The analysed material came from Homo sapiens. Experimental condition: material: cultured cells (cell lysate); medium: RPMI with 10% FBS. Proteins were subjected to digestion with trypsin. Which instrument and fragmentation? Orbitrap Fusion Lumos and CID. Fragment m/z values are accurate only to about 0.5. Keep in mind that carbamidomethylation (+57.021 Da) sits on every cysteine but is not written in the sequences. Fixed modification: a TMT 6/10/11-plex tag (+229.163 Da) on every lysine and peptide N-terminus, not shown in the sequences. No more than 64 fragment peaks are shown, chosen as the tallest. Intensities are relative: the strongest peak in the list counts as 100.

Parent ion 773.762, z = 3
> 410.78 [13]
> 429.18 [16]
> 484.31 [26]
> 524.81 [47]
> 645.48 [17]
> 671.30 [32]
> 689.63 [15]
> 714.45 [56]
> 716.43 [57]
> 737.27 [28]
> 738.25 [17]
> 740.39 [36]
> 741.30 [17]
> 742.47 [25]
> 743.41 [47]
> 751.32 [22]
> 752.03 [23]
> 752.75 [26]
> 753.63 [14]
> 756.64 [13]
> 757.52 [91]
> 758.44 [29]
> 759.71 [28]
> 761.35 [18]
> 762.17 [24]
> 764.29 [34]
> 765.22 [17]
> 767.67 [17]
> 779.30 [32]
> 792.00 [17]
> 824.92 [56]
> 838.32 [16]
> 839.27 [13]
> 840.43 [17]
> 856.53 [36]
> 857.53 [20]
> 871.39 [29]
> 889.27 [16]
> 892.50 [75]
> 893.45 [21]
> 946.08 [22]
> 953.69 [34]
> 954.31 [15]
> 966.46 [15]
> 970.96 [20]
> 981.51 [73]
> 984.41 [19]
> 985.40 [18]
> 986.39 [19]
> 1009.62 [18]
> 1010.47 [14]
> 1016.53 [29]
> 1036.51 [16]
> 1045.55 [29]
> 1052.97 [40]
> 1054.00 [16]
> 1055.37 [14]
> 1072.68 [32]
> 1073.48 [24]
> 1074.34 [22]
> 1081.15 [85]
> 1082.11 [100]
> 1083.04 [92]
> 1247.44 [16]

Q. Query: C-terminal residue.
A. Arginine (R)

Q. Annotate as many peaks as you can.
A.
429.18,b2
524.81,y8++
671.30,b4
714.45,b11++
740.39,b5-H2O
767.67,precursor-H2O+++
779.30,y6
824.92,y14++
871.39,b6
889.27,y15++
892.50,y7
893.45,y7 isotope
946.08,y16++
966.46,b7-H2O
981.51,y17++
1016.53,b16++

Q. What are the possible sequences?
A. QALESILASERLPFSCLR
Confidence: 0.99

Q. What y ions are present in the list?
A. y6, y7, y8, y14, y15, y16 and y17.